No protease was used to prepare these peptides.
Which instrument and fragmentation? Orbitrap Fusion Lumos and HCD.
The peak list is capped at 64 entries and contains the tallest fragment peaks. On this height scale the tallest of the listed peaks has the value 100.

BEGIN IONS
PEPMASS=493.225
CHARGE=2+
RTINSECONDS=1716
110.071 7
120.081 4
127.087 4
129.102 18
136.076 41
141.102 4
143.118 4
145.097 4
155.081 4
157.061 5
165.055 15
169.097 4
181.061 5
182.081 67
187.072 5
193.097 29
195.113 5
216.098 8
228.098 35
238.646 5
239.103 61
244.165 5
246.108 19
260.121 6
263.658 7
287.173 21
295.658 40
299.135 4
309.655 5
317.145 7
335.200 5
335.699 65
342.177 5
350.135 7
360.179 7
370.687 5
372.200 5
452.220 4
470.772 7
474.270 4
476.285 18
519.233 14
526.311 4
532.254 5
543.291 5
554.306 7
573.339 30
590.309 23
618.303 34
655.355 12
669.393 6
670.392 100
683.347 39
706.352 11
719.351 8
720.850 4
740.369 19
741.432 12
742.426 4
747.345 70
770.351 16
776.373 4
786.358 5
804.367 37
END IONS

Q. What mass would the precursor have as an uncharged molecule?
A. Evaluating 2 × (m/z − 1.00728) gives 984.435 Da.

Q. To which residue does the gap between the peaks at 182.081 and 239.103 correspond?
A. Observed difference: 57.022. Matching residue: glycine (G). Residue mass: 57.021.

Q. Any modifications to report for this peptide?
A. Yes, namely oxidation on M4.

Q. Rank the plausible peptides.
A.
1) SQRM[+15.9949]VEGY (confidence 0.99)

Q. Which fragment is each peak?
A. [(136.08, "immonium Y"), (182.08, "y1"), (216.10, "b2"), (239.10, "y2"), (260.12, "b4++"), (309.66, "b5++"), (350.14, "y3-H2O"), (372.20, "b3"), (519.23, "b4"), (532.25, "internal RM[+15.9949]VE"), (554.31, "b5-CH4SO"), (590.31, "a5"), (618.30, "b5"), (683.35, "b6-CH4SO"), (706.35, "y6-CH4SO"), (719.35, "a6"), (740.37, "b7-CH4SO"), (747.35, "b6"), (770.35, "y6"), (776.37, "a7"), (786.36, "b7-H2O"), (804.37, "b7")]